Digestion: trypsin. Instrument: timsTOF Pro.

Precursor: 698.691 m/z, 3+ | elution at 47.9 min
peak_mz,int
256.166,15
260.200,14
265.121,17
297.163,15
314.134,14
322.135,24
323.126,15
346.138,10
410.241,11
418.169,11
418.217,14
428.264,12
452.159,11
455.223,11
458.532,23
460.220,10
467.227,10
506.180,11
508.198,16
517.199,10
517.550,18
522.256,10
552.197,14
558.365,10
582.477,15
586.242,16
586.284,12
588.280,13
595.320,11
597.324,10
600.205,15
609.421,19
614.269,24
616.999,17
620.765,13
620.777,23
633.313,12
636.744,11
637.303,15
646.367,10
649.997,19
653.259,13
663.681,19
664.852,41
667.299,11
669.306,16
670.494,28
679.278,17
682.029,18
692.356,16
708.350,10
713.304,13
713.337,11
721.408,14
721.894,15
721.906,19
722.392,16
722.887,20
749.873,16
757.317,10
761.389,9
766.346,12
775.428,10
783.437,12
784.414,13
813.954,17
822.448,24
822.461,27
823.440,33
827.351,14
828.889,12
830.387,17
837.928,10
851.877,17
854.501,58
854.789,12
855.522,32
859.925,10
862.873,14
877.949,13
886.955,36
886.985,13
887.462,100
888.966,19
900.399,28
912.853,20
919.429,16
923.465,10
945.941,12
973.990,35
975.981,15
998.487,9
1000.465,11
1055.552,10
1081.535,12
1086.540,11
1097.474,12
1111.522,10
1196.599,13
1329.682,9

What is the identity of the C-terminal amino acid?
It is lysine (K).

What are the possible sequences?
FC[+71.0371]ETTIGC[+71.0371]KDPAQGQLLK (99%)

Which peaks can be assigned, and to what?
260.200 = y2 | 558.365 = y5 | 620.765 = b10²⁺ | 653.259 = b5 | 664.852 = y12²⁺ | 669.306 = b11²⁺ | 721.408 = y13²⁺ | 721.906 = y13²⁺+i | 766.346 = b6 | 822.448 = y15²⁺ | 854.501 = y8 | 877.949 = y16-H2O²⁺ | 886.955 = y16²⁺ | 973.990 = y17²⁺

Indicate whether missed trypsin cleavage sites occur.
Uncut after K9; total 1.